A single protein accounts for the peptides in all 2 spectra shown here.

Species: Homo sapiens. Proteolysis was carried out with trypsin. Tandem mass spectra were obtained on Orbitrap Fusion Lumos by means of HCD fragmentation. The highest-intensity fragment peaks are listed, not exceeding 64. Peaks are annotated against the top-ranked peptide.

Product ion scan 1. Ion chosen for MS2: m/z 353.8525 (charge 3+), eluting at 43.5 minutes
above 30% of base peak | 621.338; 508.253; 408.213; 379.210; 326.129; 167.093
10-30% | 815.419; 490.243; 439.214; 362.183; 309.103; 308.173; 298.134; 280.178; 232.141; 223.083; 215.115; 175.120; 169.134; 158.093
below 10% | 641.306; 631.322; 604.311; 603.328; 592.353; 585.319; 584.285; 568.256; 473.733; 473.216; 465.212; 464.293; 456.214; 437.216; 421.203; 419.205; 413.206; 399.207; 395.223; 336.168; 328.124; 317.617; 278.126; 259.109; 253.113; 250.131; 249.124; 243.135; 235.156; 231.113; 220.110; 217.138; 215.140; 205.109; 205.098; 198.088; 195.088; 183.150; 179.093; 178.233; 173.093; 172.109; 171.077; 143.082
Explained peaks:
y1 +R 175.120
y2 +G 232.141
y3 +F 379.210
y4 +E 508.253
y5 +L 621.338
y6 +H[Carbamidomethyl] 815.419
y6²⁺ 408.213
y7²⁺ +M 473.733
b3 +LMH[Carbamidomethyl] 439.214
b3²⁺ 220.110
y1-NH3 158.093
y2-NH3 215.115
y3-NH3 362.183
y4-H2O 490.243
y5-H2O 603.328
y5-NH3 604.311
y6-H2O²⁺ 399.207
b3-H2O 421.203
a2 217.138
int(FG) 205.098
int(LE-CO) 215.140
int(LE) 243.135
int(H[Carbamidomethyl]L-CO) 280.178
int(MH[Carbamidomethyl]-CO) 298.134
int(H[Carbamidomethyl]L) 308.173
int(MH[Carbamidomethyl]) 326.129
int(H[Carbamidomethyl]LE-H2O) 419.205
int(H[Carbamidomethyl]LE) 437.216
int(MH[Carbamidomethyl]LE) 568.256
int(H[Carbamidomethyl]LEF) 584.285
Top candidate: LMH[Carbamidomethyl]LEFGR
Posterior probability: 90%

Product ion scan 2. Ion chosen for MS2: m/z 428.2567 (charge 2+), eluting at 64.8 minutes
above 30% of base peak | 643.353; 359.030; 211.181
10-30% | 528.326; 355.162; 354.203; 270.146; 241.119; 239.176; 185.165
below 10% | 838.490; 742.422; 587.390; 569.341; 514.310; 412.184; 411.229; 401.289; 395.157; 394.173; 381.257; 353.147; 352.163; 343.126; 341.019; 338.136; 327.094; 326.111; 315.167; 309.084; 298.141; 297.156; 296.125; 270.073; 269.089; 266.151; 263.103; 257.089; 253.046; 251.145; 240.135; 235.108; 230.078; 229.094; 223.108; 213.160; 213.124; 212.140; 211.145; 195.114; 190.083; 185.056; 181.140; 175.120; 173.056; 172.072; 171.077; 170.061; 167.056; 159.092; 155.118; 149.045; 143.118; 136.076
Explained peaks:
y1 +R[Label:13C(6)] 181.140
y3 +LS 381.257
y4 +F 528.326
y5 +D 643.353
y6 +V 742.422
b2 +LV 213.160
y2-NH3 251.145
a2 185.165
Top candidate: LVDFLSR[Label:13C(6)]
Posterior probability: 99%

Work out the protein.
Collagen alpha-3(VI) chain (COL6A3, P12111).